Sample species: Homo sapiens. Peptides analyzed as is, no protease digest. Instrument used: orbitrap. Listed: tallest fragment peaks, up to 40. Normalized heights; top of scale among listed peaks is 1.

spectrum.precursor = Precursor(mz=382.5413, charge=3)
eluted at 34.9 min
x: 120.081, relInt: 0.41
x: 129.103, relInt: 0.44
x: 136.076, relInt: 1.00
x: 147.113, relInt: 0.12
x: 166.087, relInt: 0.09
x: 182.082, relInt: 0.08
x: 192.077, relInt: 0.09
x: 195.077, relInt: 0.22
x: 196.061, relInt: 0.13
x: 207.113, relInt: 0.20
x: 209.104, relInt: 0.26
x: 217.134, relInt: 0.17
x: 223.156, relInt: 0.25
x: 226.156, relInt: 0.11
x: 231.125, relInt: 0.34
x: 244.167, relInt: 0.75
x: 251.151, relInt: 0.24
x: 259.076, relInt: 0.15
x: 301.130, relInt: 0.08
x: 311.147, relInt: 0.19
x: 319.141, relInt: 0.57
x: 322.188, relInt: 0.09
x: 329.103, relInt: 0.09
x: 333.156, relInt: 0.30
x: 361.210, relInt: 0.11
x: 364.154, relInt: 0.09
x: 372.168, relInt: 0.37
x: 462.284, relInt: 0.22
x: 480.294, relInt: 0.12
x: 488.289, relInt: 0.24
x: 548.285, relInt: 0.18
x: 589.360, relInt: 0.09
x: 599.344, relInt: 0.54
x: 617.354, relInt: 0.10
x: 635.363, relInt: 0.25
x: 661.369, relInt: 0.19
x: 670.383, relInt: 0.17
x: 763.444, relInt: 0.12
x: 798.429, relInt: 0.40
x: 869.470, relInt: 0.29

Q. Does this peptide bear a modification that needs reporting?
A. No, none to report.

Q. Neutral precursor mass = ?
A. Using (m/z − 1.00728) × 3, the mass is 1144.602 Da.

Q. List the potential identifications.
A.
  IYAHITKHY	very strong

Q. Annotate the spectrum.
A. 136.076 is imm(Y); 319.141 is y2; 798.429 is y6; 372.168 is int. YAH; 869.470 is y7; 661.369 is y5; 548.285 is y4; 480.294 is int. HITK; 322.188 is int. AHI; 301.130 is y2-H2O; 182.082 is y1

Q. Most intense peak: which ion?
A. Peak m/z 136.076 -> imm(Y): the immonium ion of tyrosine.